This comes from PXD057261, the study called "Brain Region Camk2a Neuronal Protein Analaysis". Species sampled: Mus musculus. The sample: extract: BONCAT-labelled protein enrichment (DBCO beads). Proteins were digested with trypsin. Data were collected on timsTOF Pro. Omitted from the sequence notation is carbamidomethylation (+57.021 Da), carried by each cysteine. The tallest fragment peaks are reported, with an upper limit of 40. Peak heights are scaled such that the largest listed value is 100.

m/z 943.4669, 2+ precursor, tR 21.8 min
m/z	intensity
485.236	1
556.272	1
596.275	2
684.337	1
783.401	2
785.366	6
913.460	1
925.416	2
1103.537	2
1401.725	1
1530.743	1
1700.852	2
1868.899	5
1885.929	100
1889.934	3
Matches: {"NAGIEAQVW(+3.99)KPSFCFK": "40%"}
Precursor neutral mass: 1884.919 Da
Peak labels: b5 = 485.236, b6 = 556.272, b7 = 684.337, b8 = 783.401, y6 = 785.366, y7 = 913.460, y8 = 1103.537, y12 = 1530.743, y14 = 1700.852, prec = 1885.929